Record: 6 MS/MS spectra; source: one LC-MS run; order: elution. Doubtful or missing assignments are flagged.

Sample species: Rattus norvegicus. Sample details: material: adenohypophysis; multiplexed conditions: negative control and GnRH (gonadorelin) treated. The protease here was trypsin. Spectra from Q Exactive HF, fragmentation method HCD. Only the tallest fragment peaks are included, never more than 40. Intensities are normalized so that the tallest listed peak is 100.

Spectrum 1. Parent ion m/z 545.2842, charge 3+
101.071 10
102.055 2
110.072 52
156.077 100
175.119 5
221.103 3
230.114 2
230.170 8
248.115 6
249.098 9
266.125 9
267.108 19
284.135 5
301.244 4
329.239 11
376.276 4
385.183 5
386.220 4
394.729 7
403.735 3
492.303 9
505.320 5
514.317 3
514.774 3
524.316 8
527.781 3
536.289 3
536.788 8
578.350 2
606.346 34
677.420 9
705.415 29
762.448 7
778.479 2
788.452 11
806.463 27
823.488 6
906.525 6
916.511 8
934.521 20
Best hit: (tmt)-VANVSAAEDSASQR (prob. 0.60)
Peak identities: 175.119 (y1); 329.239 (b1); 514.317 (b3); 266.125 (y5-17^2); 301.244 (a1); 101.071 (Q immonium); 102.055 (E immonium); 230.170 (cleaved tag)

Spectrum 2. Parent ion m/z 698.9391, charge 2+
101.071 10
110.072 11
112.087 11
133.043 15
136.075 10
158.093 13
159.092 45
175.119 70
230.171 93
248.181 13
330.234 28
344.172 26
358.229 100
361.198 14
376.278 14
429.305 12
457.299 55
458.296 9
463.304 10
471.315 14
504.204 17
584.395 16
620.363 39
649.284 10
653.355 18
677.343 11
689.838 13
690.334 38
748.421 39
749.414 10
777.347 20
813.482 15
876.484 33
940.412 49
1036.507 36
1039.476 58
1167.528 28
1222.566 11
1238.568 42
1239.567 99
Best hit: (tmt)-GALIHNVSK(tmt) (prob. 0.99)
Monoisotopic mass: 1395.8604 Da | Explained intensity: 26% | Cleavages seen: 5 of 8 | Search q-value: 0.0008
Peak identities: 376.278 (y1); 463.304 (y2); 813.482 (y5); 358.229 (b2); 471.315 (b3); 584.395 (b4); 330.234 (a2); 110.072 (H immonium); 230.171 (cleaved tag)

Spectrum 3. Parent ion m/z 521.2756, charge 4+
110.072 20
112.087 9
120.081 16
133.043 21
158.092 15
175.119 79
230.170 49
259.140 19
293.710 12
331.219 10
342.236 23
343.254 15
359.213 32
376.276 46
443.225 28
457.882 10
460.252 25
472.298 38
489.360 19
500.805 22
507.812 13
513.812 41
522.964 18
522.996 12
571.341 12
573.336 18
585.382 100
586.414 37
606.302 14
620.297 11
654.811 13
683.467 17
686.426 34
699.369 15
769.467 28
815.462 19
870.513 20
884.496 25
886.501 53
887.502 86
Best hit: (tmt)-INNFC(cam)HSHC(cam)PPIK(tmt) (prob. 0.99)
Monoisotopic mass: 2081.0705 Da | Explained intensity: 27% | Cleavages seen: 7 of 12 | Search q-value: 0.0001
Peak identities: 376.276 (y1); 489.360 (y2); 586.414 (y3); 293.710 (y3^2); 683.467 (y4); 342.236 (y4^2); 343.254 (b1); 571.341 (b3); 620.297 (b8^2); 110.072 (H immonium); 120.081 (F immonium); 133.043 (C(cam) immonium); 230.170 (cleaved tag)

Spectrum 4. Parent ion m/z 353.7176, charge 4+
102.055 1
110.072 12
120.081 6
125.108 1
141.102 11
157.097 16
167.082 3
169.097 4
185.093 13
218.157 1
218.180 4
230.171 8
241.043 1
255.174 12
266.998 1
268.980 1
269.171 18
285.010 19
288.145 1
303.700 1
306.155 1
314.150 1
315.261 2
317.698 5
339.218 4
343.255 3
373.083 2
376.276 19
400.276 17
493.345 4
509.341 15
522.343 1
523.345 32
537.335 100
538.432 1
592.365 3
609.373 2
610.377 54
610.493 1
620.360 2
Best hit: (tmt)-IGHPAPSFK(tmt) (prob. 0.99)
Monoisotopic mass: 1410.8389 Da | Explained intensity: 84% | Cleavages seen: 7 of 8 | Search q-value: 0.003
Peak identities: 376.276 (y1); 523.345 (y2); 610.377 (y3); 343.255 (b1); 400.276 (b2); 537.335 (b3); 269.171 (b3^2); 317.698 (b4^2); 592.365 (y3-18); 315.261 (a1); 509.341 (a3); 141.102 (int PA-28); 157.097 (int PS-28); 167.082 (int PS-18); 169.097 (int PA); 185.093 (int PS); 306.155 (int HPA); 110.072 (H immonium); 120.081 (F immonium); 230.171 (cleaved tag)

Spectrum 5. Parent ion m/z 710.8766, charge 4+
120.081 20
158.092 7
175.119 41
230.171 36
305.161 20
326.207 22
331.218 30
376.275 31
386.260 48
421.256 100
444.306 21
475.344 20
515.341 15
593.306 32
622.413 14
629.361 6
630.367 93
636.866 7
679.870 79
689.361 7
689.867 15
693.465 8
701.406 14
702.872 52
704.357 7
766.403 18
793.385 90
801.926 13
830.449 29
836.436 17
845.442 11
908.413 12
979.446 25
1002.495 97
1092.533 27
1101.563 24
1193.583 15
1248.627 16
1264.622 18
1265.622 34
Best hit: (tmt)-K(tmt)QEADELSGDASVDDEAFVK(tmt) (prob. 0.90)
Monoisotopic mass: 2839.4696 Da | Explained intensity: 16% | Cleavages seen: 7 of 19 | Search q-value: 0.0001
Peak identities: 376.275 (y1); 475.344 (y2); 622.413 (y3); 636.866 (b7^2); 766.403 (b10^2); 801.926 (b11^2); 845.442 (b12^2); 836.436 (b12-18^2); 120.081 (F immonium); 230.171 (cleaved tag)

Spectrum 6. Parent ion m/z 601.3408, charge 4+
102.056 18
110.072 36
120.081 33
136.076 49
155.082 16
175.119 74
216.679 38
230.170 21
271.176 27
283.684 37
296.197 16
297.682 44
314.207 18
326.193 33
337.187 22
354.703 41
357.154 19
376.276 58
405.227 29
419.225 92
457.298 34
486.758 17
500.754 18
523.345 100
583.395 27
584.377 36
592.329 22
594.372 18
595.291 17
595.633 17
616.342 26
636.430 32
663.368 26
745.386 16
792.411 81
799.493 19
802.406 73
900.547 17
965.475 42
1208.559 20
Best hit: (tmt)-NTFAEVTGLSPGVTYLFK(tmt) (prob. 0.90)
Monoisotopic mass: 2401.3299 Da | Explained intensity: 34% | Cleavages seen: 8 of 17 | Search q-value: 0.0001
Peak identities: 376.276 (y1); 523.345 (y2); 636.430 (y3); 799.493 (y4); 900.547 (y5); 592.329 (b3); 663.368 (b4); 792.411 (b5); 102.056 (E immonium); 120.081 (F immonium); 136.076 (Y immonium); 230.170 (cleaved tag)
Likely also present: (tmt)-IGGHGGEYGEEALQR [z=3] - 175.119 (y1); 457.298 (b3); 616.342 (y5); 745.386 (y6); 802.406 (y7); 965.475 (y8); 1208.559 (y11)